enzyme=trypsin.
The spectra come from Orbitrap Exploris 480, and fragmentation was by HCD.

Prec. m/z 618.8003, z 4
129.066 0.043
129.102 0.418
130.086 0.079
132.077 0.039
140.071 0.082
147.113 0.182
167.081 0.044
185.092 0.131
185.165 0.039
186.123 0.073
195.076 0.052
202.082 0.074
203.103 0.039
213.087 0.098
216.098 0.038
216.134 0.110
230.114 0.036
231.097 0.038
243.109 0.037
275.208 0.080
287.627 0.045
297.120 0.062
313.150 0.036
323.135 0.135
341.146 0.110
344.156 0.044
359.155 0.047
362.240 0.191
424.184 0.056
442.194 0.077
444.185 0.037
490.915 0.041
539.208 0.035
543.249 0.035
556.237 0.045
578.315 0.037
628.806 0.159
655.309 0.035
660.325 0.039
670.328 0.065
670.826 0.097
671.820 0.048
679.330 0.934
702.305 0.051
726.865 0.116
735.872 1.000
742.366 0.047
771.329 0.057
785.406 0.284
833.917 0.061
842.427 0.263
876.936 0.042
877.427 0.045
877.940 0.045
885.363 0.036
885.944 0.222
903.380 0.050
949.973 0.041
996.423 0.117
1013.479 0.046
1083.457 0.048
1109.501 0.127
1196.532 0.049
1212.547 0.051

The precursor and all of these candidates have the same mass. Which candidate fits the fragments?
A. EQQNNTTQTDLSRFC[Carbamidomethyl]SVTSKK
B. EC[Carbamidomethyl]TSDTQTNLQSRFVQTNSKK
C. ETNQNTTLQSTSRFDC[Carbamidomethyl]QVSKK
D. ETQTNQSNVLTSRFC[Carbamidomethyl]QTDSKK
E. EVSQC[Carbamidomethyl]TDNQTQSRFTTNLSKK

ETQTNQSNVLTSRFC[Carbamidomethyl]QTDSKK, choice D. Looking at matched b and y ions, we get 3 for A, 3 for B, 5 for C, 17 for D and 3 for E.

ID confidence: near certain
Assigned peaks: y1-18 = 129.102; y1-17 = 130.086; y1 = 147.113; SN internal = 202.082; a2 = 203.103; b2-18 = 213.087; TN internal = 216.098; SK internal = 216.134; TQ internal = 230.114; b2 = 231.097; NQ internal = 243.109; y2 = 275.208; b3-18 = 341.146; QTN internal = 344.156; b3 = 359.155; y3 = 362.240; b4-18 = 442.194; NQSN internal = 444.185; y12^3+ = 490.915; b5-18 = 556.237; y5 = 578.315; y10^2+ = 628.806; y11-18^2+ = 670.328; y11-18^2+ M+1 = 670.826; y11^2+ = 679.330; b6 = 702.305; y12-18^2+ = 726.865; y12^2+ = 735.872; b7-18 = 771.329; y13^2+ = 785.406; y14-17^2+ = 833.917; y14^2+ = 842.427; y15-18^2+ = 876.936; y15-17^2+ = 877.427; b8-18 = 885.363; y15^2+ = 885.944; b8 = 903.380; y16^2+ = 949.973; y8 = 1013.479